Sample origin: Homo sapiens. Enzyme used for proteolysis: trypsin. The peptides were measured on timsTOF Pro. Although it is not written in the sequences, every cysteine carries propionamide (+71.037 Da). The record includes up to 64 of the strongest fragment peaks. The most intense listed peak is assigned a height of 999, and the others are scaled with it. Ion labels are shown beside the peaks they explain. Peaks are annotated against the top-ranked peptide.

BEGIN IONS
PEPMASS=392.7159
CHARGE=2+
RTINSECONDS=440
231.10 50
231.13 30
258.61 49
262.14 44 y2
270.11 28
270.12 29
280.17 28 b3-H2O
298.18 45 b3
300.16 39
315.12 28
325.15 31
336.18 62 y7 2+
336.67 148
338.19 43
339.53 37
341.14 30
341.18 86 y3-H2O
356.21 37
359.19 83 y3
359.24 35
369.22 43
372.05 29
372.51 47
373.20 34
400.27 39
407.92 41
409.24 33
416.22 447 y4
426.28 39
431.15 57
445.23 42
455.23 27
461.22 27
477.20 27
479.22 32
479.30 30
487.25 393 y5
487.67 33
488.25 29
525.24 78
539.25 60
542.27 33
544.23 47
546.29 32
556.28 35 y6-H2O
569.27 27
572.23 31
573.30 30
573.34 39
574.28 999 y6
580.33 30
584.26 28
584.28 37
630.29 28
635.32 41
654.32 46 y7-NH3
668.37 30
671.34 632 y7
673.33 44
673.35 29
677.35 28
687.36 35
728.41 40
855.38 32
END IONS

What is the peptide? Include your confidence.
LPSAGPDK
How sure: high, 99%
Lower-ranked matches: none

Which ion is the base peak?
m/z 574.28 corresponds to y6, i.e. the last 6 residues (SAGPDK), charge 1+.

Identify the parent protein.
Alpha-endosulfine (ENSA, O43768), residues 82 to 89.

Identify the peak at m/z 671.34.
The signal at m/z 671.34 corresponds to y7, namely the last 7 residues (PSAGPDK), charge 1+.

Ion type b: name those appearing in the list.
b3.